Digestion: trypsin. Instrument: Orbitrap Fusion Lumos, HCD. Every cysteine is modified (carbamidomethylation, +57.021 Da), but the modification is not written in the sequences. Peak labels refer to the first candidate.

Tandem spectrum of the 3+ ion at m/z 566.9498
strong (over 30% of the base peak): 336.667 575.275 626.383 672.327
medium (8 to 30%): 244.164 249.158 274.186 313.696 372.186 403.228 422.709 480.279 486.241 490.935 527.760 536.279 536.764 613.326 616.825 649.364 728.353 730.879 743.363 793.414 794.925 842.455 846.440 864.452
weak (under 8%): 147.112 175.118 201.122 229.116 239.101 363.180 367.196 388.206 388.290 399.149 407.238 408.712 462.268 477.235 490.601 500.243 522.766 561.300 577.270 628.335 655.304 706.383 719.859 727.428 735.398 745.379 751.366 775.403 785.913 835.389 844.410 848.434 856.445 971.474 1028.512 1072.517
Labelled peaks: 175.12 y1, 274.19 y2, 403.23 y3, 575.28 y5, 672.33 y6, 336.67 y6++, 835.39 y7, 407.24 b3, 536.28 b4, 649.36 b5, 706.38 b6, 793.41 b7, 864.45 b8, 500.24 y4-H2O, 655.30 y6-NH3, 775.40 b7-H2O, 388.21 b7-H2O++, 846.44 b8-H2O, 201.12 internal EV-CO, 229.12 internal EV, 399.15 internal PGDE
Possible peptides:
1) IK[Formyl]HEIGSAYPGDEVR [65%]
2) [Formyl]-IKHEIGSAYPGDEVR [25%]
These differ only in where the modification sits.